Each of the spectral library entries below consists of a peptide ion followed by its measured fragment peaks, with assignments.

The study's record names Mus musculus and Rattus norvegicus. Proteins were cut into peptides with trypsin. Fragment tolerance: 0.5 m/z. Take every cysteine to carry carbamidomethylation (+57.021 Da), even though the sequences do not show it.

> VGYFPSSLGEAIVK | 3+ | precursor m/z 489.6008
283.14 [5]
308.79 [5]
326.43 [6]
351.75 [7]
360.62 [12]
361.32 [4]
365.23 [11] "y7^2"
365.91 [3]
368.25 [7]
394.51 [12]
399.87 [6]
403.29 [12]
408.24 [10]
408.92 [8] "y8^2"
417.44 [28] "b8-18^2"
426.52 [4]
430.36 [7] "y4"
431.42 [5]
439.21 [15] "a4"
440.64 [5]
441.48 [4]
445.45 [4]
454.75 [9] "b9^2"
455.49 [4]
458.51 [3]
462.35 [6]
463.30 [4]
482.94 [3]
491.93 [4]
500.84 [4] "y10^2"
501.46 [4]
546.28 [3]
550.22 [3]
555.09 [4]
556.73 [10]
557.41 [3]
558.52 [5]
559.42 [10] "y5"
560.45 [5] "y5 iso1"
564.49 [3]
565.39 [5]
570.98 [4]
604.24 [3]
611.28 [4]
616.43 [100] "y6"
617.48 [29] "y6 iso1"
633.09 [4]
641.45 [3]
651.39 [5] "b6"
657.24 [5]
661.13 [5]
666.46 [7]
667.17 [4]
675.89 [6]
703.46 [3]
720.36 [26] "b7-18"
721.52 [7] "b7-18 iso1"
729.48 [9] "y7"
738.44 [23] "b7"
739.51 [9] "b7 iso1"
816.59 [5] "y8"
867.69 [4]
964.73 [8]
965.67 [4]
Confidence in the match: near certain, 99%